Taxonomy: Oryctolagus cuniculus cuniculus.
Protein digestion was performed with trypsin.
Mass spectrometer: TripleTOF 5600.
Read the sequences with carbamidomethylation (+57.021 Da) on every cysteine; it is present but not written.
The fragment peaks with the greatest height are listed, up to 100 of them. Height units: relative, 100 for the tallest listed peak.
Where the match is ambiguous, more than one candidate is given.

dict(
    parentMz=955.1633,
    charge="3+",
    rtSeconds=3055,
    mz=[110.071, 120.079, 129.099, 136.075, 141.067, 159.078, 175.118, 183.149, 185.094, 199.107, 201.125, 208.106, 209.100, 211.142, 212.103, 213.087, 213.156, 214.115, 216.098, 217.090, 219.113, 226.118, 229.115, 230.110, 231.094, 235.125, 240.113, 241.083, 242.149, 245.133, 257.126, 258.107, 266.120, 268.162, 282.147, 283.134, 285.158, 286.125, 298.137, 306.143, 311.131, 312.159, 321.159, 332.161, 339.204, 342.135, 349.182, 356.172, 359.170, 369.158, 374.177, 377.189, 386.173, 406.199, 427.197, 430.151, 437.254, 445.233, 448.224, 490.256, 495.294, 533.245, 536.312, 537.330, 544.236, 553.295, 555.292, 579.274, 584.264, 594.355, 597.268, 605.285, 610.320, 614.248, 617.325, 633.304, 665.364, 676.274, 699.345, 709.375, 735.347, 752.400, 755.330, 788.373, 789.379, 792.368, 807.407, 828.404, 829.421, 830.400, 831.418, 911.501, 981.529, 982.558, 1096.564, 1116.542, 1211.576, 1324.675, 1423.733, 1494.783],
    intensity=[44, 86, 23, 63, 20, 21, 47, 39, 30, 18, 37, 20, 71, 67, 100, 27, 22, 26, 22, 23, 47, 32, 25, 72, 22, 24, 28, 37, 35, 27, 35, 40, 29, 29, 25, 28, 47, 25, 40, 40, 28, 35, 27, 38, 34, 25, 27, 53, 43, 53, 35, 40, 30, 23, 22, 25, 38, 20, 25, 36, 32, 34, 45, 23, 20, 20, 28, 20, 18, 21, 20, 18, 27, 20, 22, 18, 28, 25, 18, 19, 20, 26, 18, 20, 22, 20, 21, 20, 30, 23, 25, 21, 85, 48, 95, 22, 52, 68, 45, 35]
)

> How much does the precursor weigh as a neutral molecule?
Result 2862.468 Da; calc: (m/z − 1.00728) × 3.

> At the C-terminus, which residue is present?
The residue is arginine (R).

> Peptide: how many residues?
26 residues long.

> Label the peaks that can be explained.
175.118 [y1+] | 437.254 [y3+] | 536.312 [y4+] | 665.364 [y5+] | 981.529 [y8+] | 1096.564 [y9+] | 1211.576 [y10+] | 1324.675 [y11+] | 1423.733 [y12+] | 1494.783 [y13+] | 159.078 [b2+] | 230.110 [b3+] | 377.189 [b4+] | 448.224 [b5+] | 321.159 [y2-NH3+] | 141.067 [b2-H2O+] | 212.103 [b3-H2O+] | 359.170 [b4-H2O+] | 285.158 [internal-VNA] | 306.143 [internal-SAF] | 339.204 [internal-QPI] | 495.294 [internal-PIVNA] | 120.079 [immonium F] | 136.075 [immonium Y]

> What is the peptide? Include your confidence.
ASAFALQEQPIVNAVIDDSTKEVVYR (99%)

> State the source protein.
Dihydrolipoyllysine-residue succinyltransferase component of 2-oxoglutarate dehydrogenase complex, mitochondrial (DLST, G1T9T5), residues 360 to 385.